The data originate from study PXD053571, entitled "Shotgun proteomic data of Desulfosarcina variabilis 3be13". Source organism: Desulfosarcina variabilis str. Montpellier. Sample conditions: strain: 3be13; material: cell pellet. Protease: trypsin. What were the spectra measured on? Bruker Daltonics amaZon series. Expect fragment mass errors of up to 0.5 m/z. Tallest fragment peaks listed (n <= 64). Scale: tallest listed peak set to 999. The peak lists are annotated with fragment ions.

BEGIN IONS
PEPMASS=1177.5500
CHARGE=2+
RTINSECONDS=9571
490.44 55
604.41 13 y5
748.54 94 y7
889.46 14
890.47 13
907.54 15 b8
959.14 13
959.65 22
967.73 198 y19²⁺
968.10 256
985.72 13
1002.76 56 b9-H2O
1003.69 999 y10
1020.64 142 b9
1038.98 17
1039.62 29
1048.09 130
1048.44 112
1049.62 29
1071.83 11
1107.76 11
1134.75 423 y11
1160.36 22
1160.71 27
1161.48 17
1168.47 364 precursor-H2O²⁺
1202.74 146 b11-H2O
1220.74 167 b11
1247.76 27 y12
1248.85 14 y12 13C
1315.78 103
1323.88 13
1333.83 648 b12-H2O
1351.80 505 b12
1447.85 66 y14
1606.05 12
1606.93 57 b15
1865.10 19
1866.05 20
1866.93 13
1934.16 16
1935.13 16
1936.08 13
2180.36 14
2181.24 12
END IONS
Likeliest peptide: FLC[+57.0215]PC[+57.0215]AGTISLMPGTGSNPAFR
Probability: 0.99
Modifications: carbamidomethylation on C3 and carbamidomethylation on C5
Molecular formula: C102H160N28O30S3
Theoretical neutral mass: 2353.1017 Da
Mass error: -6.9 ppm
Matched intensity: 79%
Cleavages seen: 8 of 21
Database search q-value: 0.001
Observed mass: 2353.085 Da
Order not shown by the fragments: F1-C3, P4-T8, P13-T15, G16-S17, N18-R22